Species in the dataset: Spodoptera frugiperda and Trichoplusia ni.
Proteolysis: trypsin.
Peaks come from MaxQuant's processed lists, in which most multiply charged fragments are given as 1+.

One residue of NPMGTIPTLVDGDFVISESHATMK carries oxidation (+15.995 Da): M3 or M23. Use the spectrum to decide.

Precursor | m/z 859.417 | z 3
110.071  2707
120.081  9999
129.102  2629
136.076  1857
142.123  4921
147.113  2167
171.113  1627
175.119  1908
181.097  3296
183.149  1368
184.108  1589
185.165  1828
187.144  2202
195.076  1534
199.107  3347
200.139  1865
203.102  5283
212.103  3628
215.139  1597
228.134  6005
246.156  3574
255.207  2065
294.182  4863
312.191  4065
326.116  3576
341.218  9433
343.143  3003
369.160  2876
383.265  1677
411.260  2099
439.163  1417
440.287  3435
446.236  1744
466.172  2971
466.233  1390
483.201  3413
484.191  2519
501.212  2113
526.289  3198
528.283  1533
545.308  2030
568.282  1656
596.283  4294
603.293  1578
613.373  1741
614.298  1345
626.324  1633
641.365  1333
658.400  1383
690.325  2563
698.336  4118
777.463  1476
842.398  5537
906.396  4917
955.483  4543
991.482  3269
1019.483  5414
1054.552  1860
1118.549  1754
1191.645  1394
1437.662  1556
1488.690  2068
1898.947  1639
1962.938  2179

Supporting ion data: b3 at 343.143, y8 at 906.396 and y9 at 1019.483. Fit: M23, not M3. The modified site is M23, giving NPMGTIPTLVDGDFVISESHATM(ox)K.

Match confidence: near certain, 99%
What each peak is: 120.081 -> imm F; 842.398 -> y8-CH4SO; 1019.483 -> y9; 906.396 -> y8; 294.182 -> internal TIP-H2O; 955.483 -> y9-CH4SO; 596.283 -> b6-H2O; 312.191 -> internal TIP; 212.103 -> b2; 326.116 -> b3-NH3; 483.201 -> b5-H2O; 526.289 -> internal PTLVD; 343.143 -> b3; 110.071 -> imm H; 129.102 -> y1-H2O; 690.325 -> y6; 484.191 -> b5-NH3; 1962.938 -> y18; 147.113 -> y1; 501.212 -> b5; 411.260 -> internal PTLV; 1488.690 -> y14-CH4SO; 1054.552 -> y10-CH4SO; 1118.549 -> y10; 1898.947 -> y18-CH4SO; 626.324 -> y6-CH4SO; 184.108 -> a2; 603.293 -> y5; 1437.662 -> y13; 195.076 -> b2-NH3; 466.233 -> y4; 614.298 -> b6